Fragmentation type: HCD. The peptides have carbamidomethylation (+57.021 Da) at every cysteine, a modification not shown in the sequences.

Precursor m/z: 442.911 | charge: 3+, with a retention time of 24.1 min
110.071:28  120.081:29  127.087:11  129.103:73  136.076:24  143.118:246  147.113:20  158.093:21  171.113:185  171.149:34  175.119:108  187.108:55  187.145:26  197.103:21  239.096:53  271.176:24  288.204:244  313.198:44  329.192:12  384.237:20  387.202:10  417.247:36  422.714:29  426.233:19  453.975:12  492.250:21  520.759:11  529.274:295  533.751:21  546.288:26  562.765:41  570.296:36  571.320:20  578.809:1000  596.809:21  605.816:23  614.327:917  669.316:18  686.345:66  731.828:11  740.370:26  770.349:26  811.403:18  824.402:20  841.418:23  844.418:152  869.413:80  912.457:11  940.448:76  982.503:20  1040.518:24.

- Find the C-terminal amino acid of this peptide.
  Arginine (R)

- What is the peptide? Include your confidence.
  VAVGRPSNEELR (99%)

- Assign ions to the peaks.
  y1 (175.119); y2 (288.204); y3 (417.247); y4 (546.288); y7 (844.418); y7(2+) (422.714); y9(2+) (529.274); y10(2+) (578.809); y11(2+) (614.327); b2 (171.113); y1-17 (158.093); y2-17 (271.176); y8-18 (982.503); y8-17(2+) (492.250); y9-17 (1040.518); y9-17(2+) (520.759); y10-17(2+) (570.296); y11-17(2+) (605.816); a2 (143.118); int(VGR) (313.198); int(AVGR) (384.237)

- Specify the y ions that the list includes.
  y1, y2, y3, y4, y7, y9, y10 and y11.

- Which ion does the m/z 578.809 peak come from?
  The annotation at m/z 578.809 is y10(2+), which stands for the last 10 residues (VGRPSNEELR), charge 2+.

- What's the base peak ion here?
  Identity of m/z 578.809: y10(2+) - the last 10 residues (VGRPSNEELR), charge 2+.

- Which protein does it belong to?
  Septin-11 (SEPTIN11, Q9NVA2), residues 3 to 14.